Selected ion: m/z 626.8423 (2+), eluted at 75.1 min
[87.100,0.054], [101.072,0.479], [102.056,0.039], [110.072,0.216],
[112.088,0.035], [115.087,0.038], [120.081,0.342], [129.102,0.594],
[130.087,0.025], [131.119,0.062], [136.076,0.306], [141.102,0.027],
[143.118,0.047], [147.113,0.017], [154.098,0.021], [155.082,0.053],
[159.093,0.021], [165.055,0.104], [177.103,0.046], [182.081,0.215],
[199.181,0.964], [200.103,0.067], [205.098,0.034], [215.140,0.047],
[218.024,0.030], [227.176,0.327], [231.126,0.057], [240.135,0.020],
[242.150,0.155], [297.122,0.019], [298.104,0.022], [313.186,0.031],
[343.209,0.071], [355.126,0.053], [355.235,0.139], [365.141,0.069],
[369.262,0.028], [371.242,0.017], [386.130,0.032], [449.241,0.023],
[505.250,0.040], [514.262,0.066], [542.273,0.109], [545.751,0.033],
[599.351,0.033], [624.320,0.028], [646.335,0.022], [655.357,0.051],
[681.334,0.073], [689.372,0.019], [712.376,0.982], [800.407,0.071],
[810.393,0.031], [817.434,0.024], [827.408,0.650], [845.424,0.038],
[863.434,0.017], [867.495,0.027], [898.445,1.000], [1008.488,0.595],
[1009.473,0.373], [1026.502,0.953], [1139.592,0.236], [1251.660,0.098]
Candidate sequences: {"ILQADGLRGFY": 0.99}
Modified residues: none | Chemical formula: C58H89N15O16 | Mass error: +7.1 ppm | Intensity explained: 77% | From protein: Solute carrier family 25 member 44 (SLC25A44, Q96H78) | Precursor neutral mass: 1251.670 Da | Order taken from the database: R8-F10
Identified fragments:
[87.100,0.054] [unassigned], [101.072,0.479] [immonium Q], [102.056,0.039] [unassigned], [110.072,0.216] [unassigned],
[112.088,0.035] [immonium R-NH3], [115.087,0.038] [unassigned], [120.081,0.342] [immonium F], [129.102,0.594] [unassigned],
[130.087,0.025] [unassigned], [131.119,0.062] [unassigned], [136.076,0.306] [immonium Y], [141.102,0.027] [unassigned],
[143.118,0.047] [unassigned], [147.113,0.017] [unassigned], [154.098,0.021] [unassigned], [155.082,0.053] [unassigned],
[159.093,0.021] [unassigned], [165.055,0.104] [unassigned], [177.103,0.046] [internal-GF-CO], [182.081,0.215] [y1],
[199.181,0.964] [a2], [200.103,0.067] [internal-QA], [205.098,0.034] [internal-GF], [215.140,0.047] [unassigned],
[218.024,0.030] [unassigned], [227.176,0.327] [b2], [231.126,0.057] [unassigned], [240.135,0.020] [unassigned],
[242.150,0.155] [internal-LQ], [297.122,0.019] [unassigned], [298.104,0.022] [unassigned], [313.186,0.031] [internal-LQA],
[343.209,0.071] [unassigned], [355.126,0.053] [unassigned], [355.235,0.139] [b3], [365.141,0.069] [unassigned],
[369.262,0.028] [unassigned], [371.242,0.017] [unassigned], [386.130,0.032] [unassigned], [449.241,0.023] [unassigned],
[505.250,0.040] [unassigned], [514.262,0.066] [unassigned], [542.273,0.109] [y4], [545.751,0.033] [unassigned],
[599.351,0.033] [unassigned], [624.320,0.028] [unassigned], [646.335,0.022] [unassigned], [655.357,0.051] [y5],
[681.334,0.073] [unassigned], [689.372,0.019] [unassigned], [712.376,0.982] [y6], [800.407,0.071] [unassigned],
[810.393,0.031] [unassigned], [817.434,0.024] [unassigned], [827.408,0.650] [y7], [845.424,0.038] [unassigned],
[863.434,0.017] [unassigned], [867.495,0.027] [unassigned], [898.445,1.000] [y8], [1008.488,0.595] [y9-H2O],
[1009.473,0.373] [y9-NH3], [1026.502,0.953] [y9], [1139.592,0.236] [y10], [1251.660,0.098] [unassigned]

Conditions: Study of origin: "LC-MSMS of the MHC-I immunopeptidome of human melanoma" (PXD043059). Species of origin: Homo sapiens. Conditions of this sample: extract: MHC class I immunoprecipitated peptides. Measurement was carried out with no protease digestion. MS/MS acquired on orbitrap.